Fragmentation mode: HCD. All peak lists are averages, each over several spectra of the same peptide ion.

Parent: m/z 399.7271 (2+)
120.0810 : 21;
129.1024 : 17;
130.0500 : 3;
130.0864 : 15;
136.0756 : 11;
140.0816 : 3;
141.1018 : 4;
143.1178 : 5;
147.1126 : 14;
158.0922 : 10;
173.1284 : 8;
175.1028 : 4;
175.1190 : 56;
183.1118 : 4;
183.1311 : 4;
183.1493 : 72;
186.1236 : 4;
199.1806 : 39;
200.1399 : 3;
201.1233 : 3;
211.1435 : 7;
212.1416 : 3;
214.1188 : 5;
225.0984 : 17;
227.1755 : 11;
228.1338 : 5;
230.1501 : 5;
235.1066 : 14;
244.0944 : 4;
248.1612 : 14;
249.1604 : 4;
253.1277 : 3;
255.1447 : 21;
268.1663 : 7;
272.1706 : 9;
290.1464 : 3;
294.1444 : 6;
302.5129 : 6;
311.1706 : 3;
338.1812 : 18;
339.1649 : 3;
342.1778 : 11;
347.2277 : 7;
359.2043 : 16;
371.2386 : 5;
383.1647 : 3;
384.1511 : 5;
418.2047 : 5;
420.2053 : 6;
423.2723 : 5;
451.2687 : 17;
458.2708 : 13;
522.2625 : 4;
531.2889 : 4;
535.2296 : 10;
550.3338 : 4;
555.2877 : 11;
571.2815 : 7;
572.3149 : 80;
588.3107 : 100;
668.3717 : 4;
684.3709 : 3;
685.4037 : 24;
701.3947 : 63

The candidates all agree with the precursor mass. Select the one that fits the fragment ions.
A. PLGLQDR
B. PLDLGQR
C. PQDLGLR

Option A, PLGLQDR. Tally of matched b and y ions: 8 for A, 4 for B and 2 for C.

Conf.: confident
Marked peaks: {"y1": 175.1190, "y2": 290.1464, "y3": 418.2047, "y4": 531.2889, "y5": 588.3107, "y6": 701.3947, "b2": 211.1435, "b3": 268.1663, "y1-NH3": 158.0922, "y5-NH3": 571.2815, "y6-NH3": 684.3709, "a2": 183.1493}